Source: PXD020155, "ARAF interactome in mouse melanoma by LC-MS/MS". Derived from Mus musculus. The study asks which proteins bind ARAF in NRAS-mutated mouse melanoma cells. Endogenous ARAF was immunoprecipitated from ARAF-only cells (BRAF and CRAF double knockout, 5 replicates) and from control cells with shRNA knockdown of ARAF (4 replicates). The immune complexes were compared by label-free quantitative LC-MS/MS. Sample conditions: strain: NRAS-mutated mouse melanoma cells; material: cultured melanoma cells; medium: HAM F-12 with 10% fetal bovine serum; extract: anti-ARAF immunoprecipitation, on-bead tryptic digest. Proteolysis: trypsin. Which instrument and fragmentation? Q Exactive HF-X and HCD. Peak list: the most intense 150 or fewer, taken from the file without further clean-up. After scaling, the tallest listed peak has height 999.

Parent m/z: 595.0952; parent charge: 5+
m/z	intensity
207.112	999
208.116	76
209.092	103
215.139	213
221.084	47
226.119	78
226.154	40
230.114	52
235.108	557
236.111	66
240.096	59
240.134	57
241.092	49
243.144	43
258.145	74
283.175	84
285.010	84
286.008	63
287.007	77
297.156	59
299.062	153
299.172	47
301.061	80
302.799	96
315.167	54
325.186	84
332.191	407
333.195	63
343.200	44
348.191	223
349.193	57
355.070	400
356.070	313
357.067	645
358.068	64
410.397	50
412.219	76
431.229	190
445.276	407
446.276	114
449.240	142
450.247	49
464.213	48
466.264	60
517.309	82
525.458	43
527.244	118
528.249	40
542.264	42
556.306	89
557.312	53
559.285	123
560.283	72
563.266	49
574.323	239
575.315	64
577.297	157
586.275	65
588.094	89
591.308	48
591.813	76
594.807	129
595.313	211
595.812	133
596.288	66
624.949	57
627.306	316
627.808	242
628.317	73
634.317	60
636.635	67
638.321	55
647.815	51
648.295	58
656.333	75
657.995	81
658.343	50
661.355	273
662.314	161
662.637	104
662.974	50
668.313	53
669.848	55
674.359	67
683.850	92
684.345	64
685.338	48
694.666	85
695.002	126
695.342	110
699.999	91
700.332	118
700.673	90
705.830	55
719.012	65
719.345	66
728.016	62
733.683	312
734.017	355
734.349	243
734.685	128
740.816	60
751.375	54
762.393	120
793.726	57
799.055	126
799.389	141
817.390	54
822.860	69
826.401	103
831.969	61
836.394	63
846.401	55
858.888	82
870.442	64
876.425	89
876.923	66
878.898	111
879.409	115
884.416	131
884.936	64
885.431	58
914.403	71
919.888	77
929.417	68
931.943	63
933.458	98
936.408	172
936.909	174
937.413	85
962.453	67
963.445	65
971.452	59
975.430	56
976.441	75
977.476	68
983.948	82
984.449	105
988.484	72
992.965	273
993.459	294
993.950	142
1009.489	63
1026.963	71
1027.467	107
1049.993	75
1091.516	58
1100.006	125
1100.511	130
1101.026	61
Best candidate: no reliable match